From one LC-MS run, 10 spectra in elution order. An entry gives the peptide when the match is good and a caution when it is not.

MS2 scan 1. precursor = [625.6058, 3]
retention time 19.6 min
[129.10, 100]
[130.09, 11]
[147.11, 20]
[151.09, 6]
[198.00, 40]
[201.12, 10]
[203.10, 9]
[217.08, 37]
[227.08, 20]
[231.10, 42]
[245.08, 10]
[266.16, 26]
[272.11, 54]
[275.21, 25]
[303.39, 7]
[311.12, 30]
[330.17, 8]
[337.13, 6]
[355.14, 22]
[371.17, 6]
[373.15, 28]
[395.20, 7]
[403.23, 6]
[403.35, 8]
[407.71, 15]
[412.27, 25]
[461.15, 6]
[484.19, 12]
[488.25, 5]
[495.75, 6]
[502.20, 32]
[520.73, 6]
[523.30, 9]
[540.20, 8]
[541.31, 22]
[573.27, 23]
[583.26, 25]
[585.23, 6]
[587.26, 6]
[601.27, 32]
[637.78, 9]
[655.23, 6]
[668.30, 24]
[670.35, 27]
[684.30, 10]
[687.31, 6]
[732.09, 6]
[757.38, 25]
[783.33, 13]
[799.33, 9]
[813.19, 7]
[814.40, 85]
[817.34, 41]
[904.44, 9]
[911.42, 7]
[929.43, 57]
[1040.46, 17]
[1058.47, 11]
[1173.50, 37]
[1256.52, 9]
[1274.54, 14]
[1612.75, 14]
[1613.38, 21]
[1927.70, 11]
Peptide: C(+39.99)KTEVTDEDGSEEHKK
Estimated probability: 75%
Other possibilities: anything else (25%)
Observed mass: 1873.796 Da
Marked peaks:
mz,ion
147.11,y1
275.21,y2
412.27,y3
541.31,y4
670.35,y5
757.38,y6
814.40,y7
407.71,y7^2
929.43,y8
1058.47,y9
1173.50,y10
587.26,y10^2
1274.54,y11
637.78,y11^2
687.31,y12^2
272.11,b2
373.15,b3
502.20,b4
601.27,b5
817.34,b7
129.10,y1-H2O
130.09,y1-NH3
523.30,y4-H2O
911.42,y8-H2O
1040.46,y9-H2O
520.73,y9-H2O^2
355.14,b3-H2O
484.19,b4-H2O
583.26,b5-H2O
684.30,b6-H2O
799.33,b7-H2O
573.27,a5
201.12,int VT
203.10,int TE-CO
217.08,int TD
231.10,int TE
245.08,int DE
266.16,int HK
330.17,int TEV
395.20,int EHK
461.15,int TDED

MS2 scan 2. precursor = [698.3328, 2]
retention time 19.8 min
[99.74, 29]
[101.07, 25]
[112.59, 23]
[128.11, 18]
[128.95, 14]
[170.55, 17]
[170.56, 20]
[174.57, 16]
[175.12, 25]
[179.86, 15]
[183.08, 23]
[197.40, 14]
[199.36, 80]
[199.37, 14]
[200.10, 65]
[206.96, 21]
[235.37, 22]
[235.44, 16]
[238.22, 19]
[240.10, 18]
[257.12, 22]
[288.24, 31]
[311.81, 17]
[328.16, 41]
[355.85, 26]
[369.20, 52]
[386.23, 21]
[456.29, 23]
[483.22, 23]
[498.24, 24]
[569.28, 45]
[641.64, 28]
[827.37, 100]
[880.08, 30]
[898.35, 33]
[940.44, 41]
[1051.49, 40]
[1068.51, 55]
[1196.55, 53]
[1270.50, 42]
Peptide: AQQQIEEAEH(+57.02)R
Estimated probability: 75%
Other possibilities: anything else (25%)
Observed mass: 1394.651 Da
Marked peaks:
mz,ion
175.12,y1
369.20,y2
498.24,y3
569.28,y4
827.37,y6
940.44,y7
1068.51,y8
1196.55,y9
200.10,b2
328.16,b3
1051.49,y8-NH3
183.08,b2-NH3
257.12,int QQ
101.07,imm(Q)

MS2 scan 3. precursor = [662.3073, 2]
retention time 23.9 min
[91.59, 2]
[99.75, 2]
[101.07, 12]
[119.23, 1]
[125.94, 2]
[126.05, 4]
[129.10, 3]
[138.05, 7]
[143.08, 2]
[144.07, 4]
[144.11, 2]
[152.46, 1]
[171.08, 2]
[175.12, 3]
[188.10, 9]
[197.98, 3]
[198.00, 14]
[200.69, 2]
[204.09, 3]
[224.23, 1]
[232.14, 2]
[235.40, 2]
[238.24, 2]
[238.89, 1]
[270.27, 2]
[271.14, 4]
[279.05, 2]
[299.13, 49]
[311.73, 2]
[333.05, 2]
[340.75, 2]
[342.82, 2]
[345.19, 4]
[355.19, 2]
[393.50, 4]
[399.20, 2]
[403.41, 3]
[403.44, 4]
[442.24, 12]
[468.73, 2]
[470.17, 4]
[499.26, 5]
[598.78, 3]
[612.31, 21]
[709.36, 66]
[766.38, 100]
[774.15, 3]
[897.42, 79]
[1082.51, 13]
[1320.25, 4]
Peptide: GAP(+15.99)GQMGPP(+15.99)GPP(+15.99)GR
Estimated probability: 70%
Other possibilities: anything else (30%)
Observed mass: 1322.600 Da
Marked peaks:
mz,ion
175.12,y1
232.14,y2
345.19,y3
442.24,y4
499.26,y5
612.31,y6
709.36,y7
355.19,y7^2
766.38,y8
897.42,y9
1082.51,y11
299.13,b4
101.07,a2
271.14,a4
143.08,int P(+15.99)G-CO
171.08,int P(+15.99)G

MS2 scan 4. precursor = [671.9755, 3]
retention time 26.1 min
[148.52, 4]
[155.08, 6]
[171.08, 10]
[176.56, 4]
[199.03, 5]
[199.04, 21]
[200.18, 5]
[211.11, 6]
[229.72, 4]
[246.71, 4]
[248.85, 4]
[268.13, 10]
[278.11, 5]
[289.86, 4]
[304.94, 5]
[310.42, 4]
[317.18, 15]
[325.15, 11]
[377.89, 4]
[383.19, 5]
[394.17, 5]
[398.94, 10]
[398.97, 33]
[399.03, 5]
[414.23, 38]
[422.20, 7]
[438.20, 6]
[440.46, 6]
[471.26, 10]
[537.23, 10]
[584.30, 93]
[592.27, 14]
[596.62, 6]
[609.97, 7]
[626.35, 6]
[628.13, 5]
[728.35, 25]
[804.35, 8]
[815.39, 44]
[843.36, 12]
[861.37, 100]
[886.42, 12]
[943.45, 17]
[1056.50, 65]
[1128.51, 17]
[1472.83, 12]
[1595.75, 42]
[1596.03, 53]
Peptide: GPP(+15.99)GPP(+15.99)GPDGPP(+15.99)GASGSP(+15.99)GPP(+15.99)GK
Estimated probability: 70%
Other possibilities: GP(+15.99)PGPP(+15.99)GPDGPP(+15.99)GASGSP(+15.99)GPP(+15.99)GK (5%); anything else (25%)
Same sequence; the site is what is uncertain.
Observed mass: 2012.905 Da
Marked peaks under the best match:
mz,ion
317.18,y3
414.23,y4
471.26,y5
584.30,y6
728.35,y8
815.39,y9
886.42,y10
943.45,y11
1056.50,y12
155.08,b2
268.13,b3
325.15,b4
422.20,b5
592.27,b7
804.35,b9
861.37,b10
843.36,b10-H2O
171.08,int P(+15.99)G
211.11,int PP(+15.99)
438.20,int P(+15.99)GPP(+15.99)G
537.23,int PP(+15.99)GPDG

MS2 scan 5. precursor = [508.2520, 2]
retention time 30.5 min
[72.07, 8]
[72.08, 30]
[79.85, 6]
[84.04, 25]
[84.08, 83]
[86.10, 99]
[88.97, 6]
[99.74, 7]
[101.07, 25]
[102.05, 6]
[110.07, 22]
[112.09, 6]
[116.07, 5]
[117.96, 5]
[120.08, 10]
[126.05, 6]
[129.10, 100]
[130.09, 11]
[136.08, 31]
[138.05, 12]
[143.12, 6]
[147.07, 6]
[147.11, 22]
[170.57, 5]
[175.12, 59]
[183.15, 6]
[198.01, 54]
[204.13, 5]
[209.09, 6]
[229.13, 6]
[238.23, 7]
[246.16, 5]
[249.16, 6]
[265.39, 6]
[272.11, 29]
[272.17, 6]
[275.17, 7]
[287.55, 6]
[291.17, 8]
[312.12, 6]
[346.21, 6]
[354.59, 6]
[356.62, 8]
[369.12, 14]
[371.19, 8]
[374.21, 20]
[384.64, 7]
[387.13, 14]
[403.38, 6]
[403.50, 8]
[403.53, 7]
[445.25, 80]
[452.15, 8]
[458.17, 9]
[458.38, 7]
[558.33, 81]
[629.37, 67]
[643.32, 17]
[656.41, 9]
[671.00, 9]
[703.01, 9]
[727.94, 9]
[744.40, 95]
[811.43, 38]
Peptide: C(+39.99)KDALAQAR
Estimated probability: 75%
Other possibilities: anything else (25%)
Observed mass: 1014.489 Da
Marked peaks:
mz,ion
175.12,y1
246.16,y2
374.21,y3
445.25,y4
558.33,y5
629.37,y6
744.40,y7
272.11,b2
387.13,b3
458.17,b4
229.13,y2-NH3
369.12,b3-H2O
371.19,int DALA
84.04,imm(Q-NH3)
84.08,imm(K-NH3)
86.10,imm(L/I)
101.07,imm(Q)
112.09,imm(R-NH3)

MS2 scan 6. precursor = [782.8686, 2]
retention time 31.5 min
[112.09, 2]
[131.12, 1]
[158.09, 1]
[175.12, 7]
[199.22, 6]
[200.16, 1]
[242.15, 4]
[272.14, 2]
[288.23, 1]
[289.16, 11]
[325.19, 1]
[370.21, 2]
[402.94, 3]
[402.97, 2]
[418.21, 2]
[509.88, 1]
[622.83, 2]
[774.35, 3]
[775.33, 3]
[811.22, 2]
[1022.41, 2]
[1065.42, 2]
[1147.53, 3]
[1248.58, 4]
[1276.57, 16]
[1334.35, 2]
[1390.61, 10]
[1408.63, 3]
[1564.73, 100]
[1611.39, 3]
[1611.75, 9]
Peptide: LQQIGVENNEENR plus a sodium ion in place of a proton (+21.982 Da), site not determined
Estimated probability: 90%
Observed mass: 1563.723 Da
Marked peaks:
mz,ion
175.12,y1
289.16,y2
418.21,y3
775.33,y6
242.15,b2
370.21,b3
1147.53,b10
1276.57,b11
1390.61,b12
158.09,y1-NH3
272.14,y2-NH3
1065.42,y9-NH3
1248.58,a11
774.35,p-NH3^2
1564.73,p
112.09,imm(R-NH3)

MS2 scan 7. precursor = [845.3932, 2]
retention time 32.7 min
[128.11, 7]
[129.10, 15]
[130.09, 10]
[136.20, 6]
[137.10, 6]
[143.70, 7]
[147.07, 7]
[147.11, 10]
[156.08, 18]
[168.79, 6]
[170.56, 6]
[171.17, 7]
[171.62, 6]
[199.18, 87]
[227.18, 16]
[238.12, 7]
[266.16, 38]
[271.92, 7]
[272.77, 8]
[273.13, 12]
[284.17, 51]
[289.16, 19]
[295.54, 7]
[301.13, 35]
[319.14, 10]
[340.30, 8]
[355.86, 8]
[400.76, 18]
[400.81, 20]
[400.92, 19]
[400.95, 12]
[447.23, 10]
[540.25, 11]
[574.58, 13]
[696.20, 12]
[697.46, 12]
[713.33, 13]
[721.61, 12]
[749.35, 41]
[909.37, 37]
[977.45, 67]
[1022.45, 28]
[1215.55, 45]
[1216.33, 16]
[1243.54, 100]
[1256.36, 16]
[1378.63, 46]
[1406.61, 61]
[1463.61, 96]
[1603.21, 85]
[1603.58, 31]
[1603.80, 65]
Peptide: LIGQAEDVEHEYHK with a sodium ion in place of a proton (+21.982 Da) (unlocalised)
Estimated probability: 40%
Other possibilities: anything else (60%)
Observed mass: 1688.772 Da
Marked peaks:
mz,ion
147.11,y1
284.17,y2
447.23,y3
713.33,y5
1463.61,y12
227.18,b2
749.35,b7
977.45,b9
1243.54,b11
1406.61,b12
129.10,y1-H2O
130.09,y1-NH3
266.16,y2-H2O
199.18,a2
1215.55,a11
1378.63,a12
273.13,int YH-CO
301.13,int YH

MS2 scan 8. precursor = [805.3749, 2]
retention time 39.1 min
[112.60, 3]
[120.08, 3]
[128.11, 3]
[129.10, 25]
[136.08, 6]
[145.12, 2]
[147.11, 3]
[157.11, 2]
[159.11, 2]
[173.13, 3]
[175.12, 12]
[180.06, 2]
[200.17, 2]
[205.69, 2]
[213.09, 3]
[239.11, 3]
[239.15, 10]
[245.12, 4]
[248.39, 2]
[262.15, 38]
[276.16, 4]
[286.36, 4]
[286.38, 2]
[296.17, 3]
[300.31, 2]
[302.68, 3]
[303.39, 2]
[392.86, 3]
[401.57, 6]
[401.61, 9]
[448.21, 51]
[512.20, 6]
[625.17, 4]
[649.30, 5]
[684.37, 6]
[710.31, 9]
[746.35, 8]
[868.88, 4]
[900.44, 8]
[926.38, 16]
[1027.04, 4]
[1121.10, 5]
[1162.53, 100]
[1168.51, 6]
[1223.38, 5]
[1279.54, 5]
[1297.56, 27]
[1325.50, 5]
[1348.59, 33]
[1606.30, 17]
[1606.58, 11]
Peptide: (+57.02)-VRELESEFDGESR
Estimated probability: 70%
Other possibilities: anything else (30%)
Observed mass: 1608.735 Da
Marked peaks:
mz,ion
175.12,y1
262.15,y2
448.21,y4
710.31,y6
926.38,y8
1168.51,y10
1297.56,y11
684.37,b5
900.44,b7
1162.53,b9
1348.59,b11
157.11,y1-H2O
245.12,y2-NH3
1279.54,y11-H2O
296.17,b2-NH3
129.10,a1
120.08,imm(F)

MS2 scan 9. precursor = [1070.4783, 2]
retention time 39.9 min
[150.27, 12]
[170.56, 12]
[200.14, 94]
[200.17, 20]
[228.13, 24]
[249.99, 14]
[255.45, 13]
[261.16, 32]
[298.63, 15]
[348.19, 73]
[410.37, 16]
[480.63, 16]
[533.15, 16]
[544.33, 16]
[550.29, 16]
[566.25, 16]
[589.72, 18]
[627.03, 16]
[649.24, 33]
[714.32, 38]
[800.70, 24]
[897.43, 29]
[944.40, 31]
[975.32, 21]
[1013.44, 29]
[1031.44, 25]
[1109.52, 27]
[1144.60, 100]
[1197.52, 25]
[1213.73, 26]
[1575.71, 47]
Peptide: (+57.02)-GLYGEHTESPDGTYDISNK
Estimated probability: 30%
Other possibilities: anything else (70%)
Observed mass: 2138.942 Da
Marked peaks:
mz,ion
261.16,y2
348.19,y3
897.43,y8
1109.52,y10
1013.44,y18^2
228.13,b2
714.32,b6
944.40,b8
1031.44,b9
200.14,a2
649.24,int PDGTYD

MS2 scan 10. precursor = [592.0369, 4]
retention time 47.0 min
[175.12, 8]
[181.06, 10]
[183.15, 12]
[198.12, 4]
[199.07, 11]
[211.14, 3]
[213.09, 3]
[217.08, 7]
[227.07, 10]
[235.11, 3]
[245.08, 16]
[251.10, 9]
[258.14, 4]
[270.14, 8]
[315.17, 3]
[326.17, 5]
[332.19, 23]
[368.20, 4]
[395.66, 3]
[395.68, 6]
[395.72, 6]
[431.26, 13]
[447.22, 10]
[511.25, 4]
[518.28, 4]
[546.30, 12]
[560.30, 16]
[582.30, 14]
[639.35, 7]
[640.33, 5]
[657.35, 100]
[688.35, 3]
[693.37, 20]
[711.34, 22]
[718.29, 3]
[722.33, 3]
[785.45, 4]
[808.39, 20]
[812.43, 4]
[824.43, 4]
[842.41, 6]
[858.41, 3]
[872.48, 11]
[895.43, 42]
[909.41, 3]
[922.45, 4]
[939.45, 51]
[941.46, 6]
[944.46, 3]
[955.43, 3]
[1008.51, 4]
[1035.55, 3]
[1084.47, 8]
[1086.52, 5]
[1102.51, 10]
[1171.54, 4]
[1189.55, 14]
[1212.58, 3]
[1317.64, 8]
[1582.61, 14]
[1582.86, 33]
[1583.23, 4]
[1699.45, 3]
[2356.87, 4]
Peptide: EDFPNRVDELDYSKPIDGQK
Estimated probability: 90%
Calculated mass: 2364.1234 Da; Mass error: -2.1 ppm; Observed mass: 2364.118 Da
Marked peaks:
mz,ion
332.19,y3
447.22,y4
560.30,y5
657.35,y6
785.45,y7
872.48,y8
1035.55,y9
518.28,y9^2
245.08,b2
858.41,b7
258.14,y2-NH3
315.17,y3-NH3
639.35,y6-H2O
640.33,y6-NH3
688.35,y12-NH3^2
227.07,b2-H2O
955.43,b8-H2O
1084.47,b9-H2O
217.08,a2
326.17,int PID
368.20,int PNR
511.25,int PIDGQ
582.30,int PNRVD
711.34,int PNRVDE

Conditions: The sample is from Schistosoma mansoni. Proteins were cut into peptides with trypsin. Mass spectrometer used: Q Exactive HF.